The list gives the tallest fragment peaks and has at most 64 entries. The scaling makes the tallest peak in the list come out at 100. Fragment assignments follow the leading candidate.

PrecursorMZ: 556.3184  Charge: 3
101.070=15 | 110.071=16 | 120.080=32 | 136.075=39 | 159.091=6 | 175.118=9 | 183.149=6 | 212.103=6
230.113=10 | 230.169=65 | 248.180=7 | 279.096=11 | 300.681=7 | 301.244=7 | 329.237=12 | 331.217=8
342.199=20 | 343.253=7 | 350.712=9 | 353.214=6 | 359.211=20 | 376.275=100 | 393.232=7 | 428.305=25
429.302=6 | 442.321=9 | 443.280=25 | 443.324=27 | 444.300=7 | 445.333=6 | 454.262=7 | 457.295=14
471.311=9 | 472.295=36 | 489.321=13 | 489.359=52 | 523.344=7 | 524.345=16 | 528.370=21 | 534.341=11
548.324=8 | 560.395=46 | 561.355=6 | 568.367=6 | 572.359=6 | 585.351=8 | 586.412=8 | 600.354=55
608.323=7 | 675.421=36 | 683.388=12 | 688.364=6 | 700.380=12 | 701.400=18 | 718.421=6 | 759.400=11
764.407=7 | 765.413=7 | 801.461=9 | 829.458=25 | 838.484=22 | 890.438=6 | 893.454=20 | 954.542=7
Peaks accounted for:
* 376.275 = y1
* 489.359 = y2
* 560.395 = y3
* 675.421 = y4
* 838.484 = y5
* 359.211 = b1
* 472.295 = b2
* 600.354 = b3
* 701.400 = b4
* 829.458 = b5
* 683.388 = b4-H2O
* 331.217 = a1
* 444.300 = a2
* 572.359 = a3
* 801.461 = a5
* 212.103 = int QT-H2O
* 230.113 = int QT
* 279.096 = int YD
* 101.070 = imm(Q)
* 136.075 = imm(Y)
* 230.169 = whole tag
Match: [+229.1629]-ELQTQYDALK[+229.1629]
Estimated probability: 0.99
Other candidates: -
Explained intensity: 56%; Order not shown by the fragments: none

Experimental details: Species of origin: Felis catus. Experimental condition: material: kidney cortex. Proteolytic enzyme: trypsin. The instrument in this experiment was Orbitrap Fusion Lumos.